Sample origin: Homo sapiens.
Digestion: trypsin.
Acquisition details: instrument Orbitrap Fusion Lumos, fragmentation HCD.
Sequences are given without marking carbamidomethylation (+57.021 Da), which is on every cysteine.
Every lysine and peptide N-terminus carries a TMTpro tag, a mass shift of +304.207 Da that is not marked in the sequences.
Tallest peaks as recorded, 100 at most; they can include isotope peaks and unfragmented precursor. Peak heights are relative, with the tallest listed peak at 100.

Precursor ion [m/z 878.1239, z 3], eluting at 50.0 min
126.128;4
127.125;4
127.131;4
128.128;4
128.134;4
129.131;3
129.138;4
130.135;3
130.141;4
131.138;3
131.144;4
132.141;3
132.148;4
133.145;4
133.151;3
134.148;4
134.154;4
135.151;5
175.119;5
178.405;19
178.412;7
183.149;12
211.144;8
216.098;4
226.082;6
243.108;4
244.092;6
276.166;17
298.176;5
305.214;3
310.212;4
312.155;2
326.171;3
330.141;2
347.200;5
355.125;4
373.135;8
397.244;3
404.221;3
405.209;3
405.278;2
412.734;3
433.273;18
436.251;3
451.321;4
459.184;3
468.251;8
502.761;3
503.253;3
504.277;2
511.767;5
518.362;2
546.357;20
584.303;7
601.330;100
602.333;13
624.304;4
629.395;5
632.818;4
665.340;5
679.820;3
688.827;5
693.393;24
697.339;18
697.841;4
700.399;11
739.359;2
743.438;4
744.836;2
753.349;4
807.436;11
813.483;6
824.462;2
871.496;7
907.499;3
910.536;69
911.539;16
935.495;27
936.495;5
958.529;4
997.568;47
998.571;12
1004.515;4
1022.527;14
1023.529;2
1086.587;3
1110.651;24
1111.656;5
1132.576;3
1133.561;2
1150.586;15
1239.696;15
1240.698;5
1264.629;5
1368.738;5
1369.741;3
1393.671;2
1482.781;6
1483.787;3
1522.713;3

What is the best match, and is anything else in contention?
QLM[Oxidation]NQSQNEELSPLVPVETR
Est. probability: 0.99

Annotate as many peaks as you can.
175.119 y(1) | 276.166 y(2) | 405.209 y(3) | 504.277 y(4) | 601.330 y(5) | 700.399 y(6) | 813.483 y(7) | 910.536 y(8) | 997.568 y(9) | 1110.651 y(10) | 1239.696 y(11) | 1368.738 y(12) | 1482.781 y(13) | 433.273 b(1) | 546.357 b(2) | 693.393 b(3) | 807.436 b(4) | 935.495 b(5) | 1022.527 b(6) | 1150.586 b(7) | 1264.629 b(8) | 1393.671 b(9) | 1522.713 b(10) | 584.303 y(5)-NH3 | 629.395 b(3)-CH4SO | 743.438 b(4)-CH4SO | 871.496 b(5)-CH4SO | 958.529 b(6)-CH4SO | 1004.515 b(6)-H2O | 1086.587 b(7)-CH4SO | 1132.576 b(7)-H2O | 1133.561 b(7)-NH3 | 405.278 a(1) | 518.362 a(2) | 907.499 a(5) | 183.149 int. PL-CO | 211.144 int. PL | 216.098 int. QS | 226.082 int. NE-H2O | 243.108 int. NQ | 244.092 int. NE | 298.176 int. LSP | 310.212 int. PLV | 326.171 int. PVE | 330.141 int. NQS | 355.125 int. NEE-H2O | 373.135 int. NEE | 397.244 int. SPLV | 459.184 int. SQNE | 305.214 tag ion | 126.128 reporter ion | 127.125 reporter ion | 127.131 reporter ion | 128.128 reporter ion | 128.134 reporter ion | 129.131 reporter ion | 129.138 reporter ion | 130.135 reporter ion | 130.141 reporter ion | 131.138 reporter ion | 131.144 reporter ion | 132.141 reporter ion | 132.148 reporter ion | 133.145 reporter ion | 133.151 reporter ion | 134.148 reporter ion | 134.154 reporter ion | 135.151 reporter ion | 602.333 y(5) iso1 | 911.539 y(8) iso1 | 936.495 b(5) iso1 | 998.571 y(9) iso1 | 1023.529 b(6) iso1 | 1111.656 y(10) iso1 | 1240.698 y(11) iso1 | 1369.741 y(12) iso1 | 1483.787 y(13) iso1

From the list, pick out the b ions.
b1, b2, b3, b4, b5, b6, b7, b8, b9 and b10.